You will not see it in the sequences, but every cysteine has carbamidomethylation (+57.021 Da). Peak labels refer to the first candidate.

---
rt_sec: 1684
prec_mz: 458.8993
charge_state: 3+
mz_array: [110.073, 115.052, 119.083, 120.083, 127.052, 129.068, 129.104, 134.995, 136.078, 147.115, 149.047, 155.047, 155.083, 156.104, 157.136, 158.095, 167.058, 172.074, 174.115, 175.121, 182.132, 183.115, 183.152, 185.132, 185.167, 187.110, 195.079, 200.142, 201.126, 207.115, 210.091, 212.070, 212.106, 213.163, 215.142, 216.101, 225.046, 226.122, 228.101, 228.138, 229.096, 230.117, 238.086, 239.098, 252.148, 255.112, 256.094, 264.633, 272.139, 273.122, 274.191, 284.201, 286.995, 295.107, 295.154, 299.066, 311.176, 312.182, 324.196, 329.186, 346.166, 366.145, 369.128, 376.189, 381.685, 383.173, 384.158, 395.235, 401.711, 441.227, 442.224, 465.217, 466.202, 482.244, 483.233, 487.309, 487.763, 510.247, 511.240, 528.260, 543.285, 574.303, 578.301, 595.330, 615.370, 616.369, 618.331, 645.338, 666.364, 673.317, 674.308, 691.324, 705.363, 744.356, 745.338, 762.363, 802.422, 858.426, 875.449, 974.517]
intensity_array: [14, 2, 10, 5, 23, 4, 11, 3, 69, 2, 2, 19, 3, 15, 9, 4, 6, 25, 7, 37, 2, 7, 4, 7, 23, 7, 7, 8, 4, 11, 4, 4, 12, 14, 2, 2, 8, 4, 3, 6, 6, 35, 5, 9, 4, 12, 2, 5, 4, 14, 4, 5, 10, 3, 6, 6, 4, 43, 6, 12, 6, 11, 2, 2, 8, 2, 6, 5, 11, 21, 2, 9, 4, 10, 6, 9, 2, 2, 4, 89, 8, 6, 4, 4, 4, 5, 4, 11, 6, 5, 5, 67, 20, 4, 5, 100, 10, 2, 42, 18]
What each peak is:
y1	175.121
y2	312.182
y3	441.227
y4	528.260
y4^2+	264.633
y5	691.324
y5^2+	346.166
y6	762.363
y6^2+	381.685
y7	875.449
y8	974.517
y8^2+	487.763
b2	172.074
b3	273.122
y1-NH3	158.095
y2-NH3	295.154
y4-H2O	510.247
y5-H2O	673.317
y6-H2O	744.356
y6-NH3	745.338
y7-NH3	858.426
y9-NH3^2+	543.285
b2-NH3	155.047
b3-H2O	255.112
b3-NH3	256.094
b4-H2O	383.173
b4-NH3	384.158
b5-H2O	482.244
b6-H2O	595.330
b7-H2O	666.364
int. IA-CO	157.136
int. IA	185.132
int. VI-CO	185.167
int. QV-CO	200.142
int. TQ-H2O	212.106
int. VI	213.163
int. NT	216.101
int. QV	228.138
int. TQ	230.117
int. VIA	284.201
int. TQV-H2O	311.176
int. TQV	329.186
imm(H)	110.073
imm(Y)	136.078
Assignment: GNTQVIAYSEHR
How sure: secure, 99%
Not ruled out: none found
Elemental formula: C58H91N19O20
Calculated monoisotopic mass: 1373.6688 Da
Error: +5.3 ppm
Bond coverage: 10 of 11
Source protein: tRNA N6-adenosine threonylcarbamoyltransferase (OSGEP, Q9NPF4)
Residues: 134-145
Protein's organism: Homo sapiens
Residues the ladder does not order: G1-N2

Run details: This one is from Homo sapiens. Fragmented by HCD.